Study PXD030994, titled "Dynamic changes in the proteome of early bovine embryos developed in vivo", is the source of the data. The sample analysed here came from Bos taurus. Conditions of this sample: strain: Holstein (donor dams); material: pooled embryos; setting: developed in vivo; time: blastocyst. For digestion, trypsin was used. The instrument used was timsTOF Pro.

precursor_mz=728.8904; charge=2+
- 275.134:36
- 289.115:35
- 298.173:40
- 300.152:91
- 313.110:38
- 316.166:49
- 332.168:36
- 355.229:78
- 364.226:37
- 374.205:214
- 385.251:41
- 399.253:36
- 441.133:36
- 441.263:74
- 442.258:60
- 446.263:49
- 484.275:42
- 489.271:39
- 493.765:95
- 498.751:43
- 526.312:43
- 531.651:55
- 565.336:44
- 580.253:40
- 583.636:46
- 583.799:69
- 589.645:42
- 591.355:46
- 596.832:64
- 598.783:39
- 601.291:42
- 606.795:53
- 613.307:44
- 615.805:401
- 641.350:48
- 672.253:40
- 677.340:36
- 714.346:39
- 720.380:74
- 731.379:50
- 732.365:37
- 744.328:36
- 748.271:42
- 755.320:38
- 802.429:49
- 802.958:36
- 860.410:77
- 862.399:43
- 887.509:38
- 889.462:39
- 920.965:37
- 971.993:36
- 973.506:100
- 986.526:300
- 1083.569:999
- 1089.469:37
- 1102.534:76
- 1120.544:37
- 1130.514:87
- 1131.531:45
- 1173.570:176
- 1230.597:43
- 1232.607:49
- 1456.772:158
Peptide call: LAVAELQENGVWK
Posterior probability: 0.90
Other possibilities: IIM(+15.99)PPSALDQLSR [0.05]
Molecular formula: C66H105N17O20 | Calculated mass: 1455.7722 Da | Backbone bonds with an ion: 6 of 12 | Precursor neutral mass: 1455.766 Da | Residues whose order the peaks leave open: L1-V3, E8-N9, G10-K13
Assigned peaks, taking the likeliest candidate: y2-NH3 at 316.166, b4 at 355.229, b5 at 484.275, y4 at 489.271, y6-H2O at 714.346, precursor-NH3++ at 720.380, y6 at 732.365, y7 at 860.410, y8 at 973.506, y9 at 1102.534, y10 at 1173.570